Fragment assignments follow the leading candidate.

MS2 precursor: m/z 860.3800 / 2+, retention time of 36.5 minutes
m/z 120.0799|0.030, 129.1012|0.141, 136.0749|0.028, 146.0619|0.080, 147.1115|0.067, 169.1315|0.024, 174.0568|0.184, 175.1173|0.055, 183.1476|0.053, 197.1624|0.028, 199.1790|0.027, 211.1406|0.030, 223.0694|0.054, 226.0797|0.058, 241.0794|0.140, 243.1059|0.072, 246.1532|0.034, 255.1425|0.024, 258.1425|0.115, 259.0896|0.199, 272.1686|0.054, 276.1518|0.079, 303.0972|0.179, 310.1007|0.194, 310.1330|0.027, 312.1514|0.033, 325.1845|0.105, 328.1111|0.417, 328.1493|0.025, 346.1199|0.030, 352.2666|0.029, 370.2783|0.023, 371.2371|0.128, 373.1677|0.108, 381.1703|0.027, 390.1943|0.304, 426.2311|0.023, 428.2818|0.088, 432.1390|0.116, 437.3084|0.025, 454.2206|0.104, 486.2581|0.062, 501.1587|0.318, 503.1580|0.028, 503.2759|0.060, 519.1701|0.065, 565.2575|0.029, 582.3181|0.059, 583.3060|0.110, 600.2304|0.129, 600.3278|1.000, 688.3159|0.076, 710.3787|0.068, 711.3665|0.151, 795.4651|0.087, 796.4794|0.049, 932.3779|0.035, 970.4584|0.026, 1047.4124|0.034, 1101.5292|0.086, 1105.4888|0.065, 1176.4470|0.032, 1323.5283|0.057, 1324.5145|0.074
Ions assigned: 129.1012 y1-18, 147.1115 y1, 258.1425 y2-18, 276.1518 y2, 325.1845 int(PLN), 328.1111 int(EES-18), 346.1199 int(EES), 373.1677 y3-17, 390.1943 y3, 503.2759 y4, 582.3181 y5-18, 583.3060 y5-17, 600.3278 y5, 710.3787 y6-18, 711.3665 y6-17, 970.4584 y8-17, 1101.5292 y9
Putative peptide: (+43.01)-MEESVNQMQPLNEK 90%
Calculated monoisotopic mass: 1718.7604 Da
Error: -8.7 ppm
Matched intensity: 47%
Bond coverage: 6 of 13
Taxon: Homo sapiens
Neutral mass: 1718.745 Da

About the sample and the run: The sample was sourced from Homo sapiens. Peptides were generated by digestion with trypsin. Dissociation method: HCD.